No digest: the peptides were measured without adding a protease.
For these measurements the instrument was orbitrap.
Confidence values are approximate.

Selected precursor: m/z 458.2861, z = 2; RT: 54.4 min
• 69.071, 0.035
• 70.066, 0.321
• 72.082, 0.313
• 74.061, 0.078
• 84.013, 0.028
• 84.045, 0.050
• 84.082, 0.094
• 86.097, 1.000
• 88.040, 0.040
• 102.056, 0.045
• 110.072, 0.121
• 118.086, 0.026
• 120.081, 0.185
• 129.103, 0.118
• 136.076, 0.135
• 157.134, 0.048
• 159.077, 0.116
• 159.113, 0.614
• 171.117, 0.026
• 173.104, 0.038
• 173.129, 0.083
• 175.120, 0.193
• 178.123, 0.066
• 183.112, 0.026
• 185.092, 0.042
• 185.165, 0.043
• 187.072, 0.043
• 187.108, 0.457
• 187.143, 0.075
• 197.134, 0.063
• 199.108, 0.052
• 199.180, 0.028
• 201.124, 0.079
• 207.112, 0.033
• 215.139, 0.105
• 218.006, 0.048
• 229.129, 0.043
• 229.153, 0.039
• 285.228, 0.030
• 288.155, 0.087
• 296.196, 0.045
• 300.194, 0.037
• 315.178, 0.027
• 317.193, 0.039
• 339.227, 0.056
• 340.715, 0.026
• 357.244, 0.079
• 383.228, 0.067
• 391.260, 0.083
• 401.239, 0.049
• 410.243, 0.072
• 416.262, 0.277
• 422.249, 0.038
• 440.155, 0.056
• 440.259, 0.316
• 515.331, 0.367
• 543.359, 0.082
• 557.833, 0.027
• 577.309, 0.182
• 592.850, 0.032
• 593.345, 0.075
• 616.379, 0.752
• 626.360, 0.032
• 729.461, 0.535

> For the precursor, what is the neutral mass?
914.558 Da = 2 × (m/z − 1.00728).

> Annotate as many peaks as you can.
ion	m/z
y1 +R	175.120
y3 +AA	317.193
y4 +V	416.262
y5 +V	515.331
y6 +T	616.379
y7 +I	729.461
b2 +SV	187.108
b3 +I	300.194
b4 +T	401.239
y2-NH3	229.129
b4-H2O	383.228
a2	159.113
internal TV-CO	173.129
internal TV-H2O	183.112
internal IT-CO	187.143
internal TV	201.124
internal IT	215.139
V immonium	72.082
T immonium	74.061
L/I immonium	86.097

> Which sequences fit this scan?
SVITVVAAR - confident, 99%

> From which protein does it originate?
Meteorin (METRN, Q9UJH8), residues 206 to 214.